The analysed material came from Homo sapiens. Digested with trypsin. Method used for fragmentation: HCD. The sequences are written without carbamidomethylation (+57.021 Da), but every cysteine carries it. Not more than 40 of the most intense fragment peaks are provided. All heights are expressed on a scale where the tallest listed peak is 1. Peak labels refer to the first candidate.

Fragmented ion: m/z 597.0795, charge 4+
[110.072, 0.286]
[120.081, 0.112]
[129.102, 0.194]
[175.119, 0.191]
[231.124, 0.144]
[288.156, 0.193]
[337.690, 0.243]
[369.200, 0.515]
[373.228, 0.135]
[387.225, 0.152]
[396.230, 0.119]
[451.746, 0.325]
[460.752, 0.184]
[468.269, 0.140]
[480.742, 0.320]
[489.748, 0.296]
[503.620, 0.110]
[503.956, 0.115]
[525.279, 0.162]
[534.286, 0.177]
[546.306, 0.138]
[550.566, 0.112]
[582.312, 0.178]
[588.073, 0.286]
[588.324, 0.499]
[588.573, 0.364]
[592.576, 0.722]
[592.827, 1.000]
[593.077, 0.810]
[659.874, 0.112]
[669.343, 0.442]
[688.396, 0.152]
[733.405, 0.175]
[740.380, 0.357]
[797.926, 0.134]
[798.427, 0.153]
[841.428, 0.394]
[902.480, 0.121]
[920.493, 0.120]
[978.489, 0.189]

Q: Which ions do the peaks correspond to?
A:
ion	m/z
Imm-H	110.072
Imm-F	120.081
y1	175.119
b5-H2O++	288.156
b6-H2O++	337.690
y3	369.200
b7-H2O++	387.225
b7++	396.230
b8-H2O++	451.746
b8++	460.752
y4	468.269
y9-H2O++	480.742
y9++	489.748
b9-H2O++	525.279
b9++	534.286
y19++++	550.566
y5	582.312
prec-H2O++++	592.576
prec-NH3++++	592.827
prec-NH3++++ M+1	593.077
y12++	659.874
y6	669.343
y13++	733.405
y7	740.380
y14++	797.926
y14++ M+1	798.427
y8	841.428
b8	920.493
y9	978.489

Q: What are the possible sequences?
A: EGHLRVVEFLVKHTASNVGHR - confident, 99%